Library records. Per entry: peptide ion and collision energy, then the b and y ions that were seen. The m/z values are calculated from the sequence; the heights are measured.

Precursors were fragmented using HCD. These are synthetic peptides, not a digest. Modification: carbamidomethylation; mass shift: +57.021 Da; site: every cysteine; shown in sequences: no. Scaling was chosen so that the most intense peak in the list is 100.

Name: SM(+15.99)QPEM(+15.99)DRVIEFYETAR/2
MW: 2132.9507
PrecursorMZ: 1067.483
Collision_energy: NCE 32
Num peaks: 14
175.119 57 y1
235.075 14 b2
347.204 43 y3
476.246 7 y4
639.310 7 y5
642.341 100 y10(2+)
699.854 14 y11(2+)
773.372 14 y12(2+)
786.378 36 y6
886.420 14 y14(2+)
915.421 14 y7
950.449 7 y15(2+)
1127.573 14 y9
1283.674 7 y10

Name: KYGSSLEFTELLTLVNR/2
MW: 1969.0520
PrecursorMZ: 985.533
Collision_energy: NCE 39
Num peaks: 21
175.119 100 y1
289.162 31 y2
292.166 22 b2
349.187 13 b3
388.230 31 y3
436.219 7 b4
501.314 28 y4
523.251 7 b5
602.362 44 y5
636.335 6 b6
715.446 41 y6
765.378 13 b7
828.530 56 y7
957.573 41 y8
1058.620 67 y9
1142.536 11 b10
1205.689 87 y10
1255.620 4 b11
1334.731 54 y11
1447.816 15 y12
1534.848 6 y13

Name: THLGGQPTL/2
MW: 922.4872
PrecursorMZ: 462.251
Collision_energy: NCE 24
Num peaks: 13
132.102 13 y1
233.150 5 y2
239.114 18 b2
297.653 4 b6(2+)
330.202 42 y3
346.180 11 b7(2+)
352.198 10 b3
396.704 36 b8(2+)
409.219 2 b4
466.241 3 b5
594.299 100 b6
691.352 2 b7
792.400 15 b8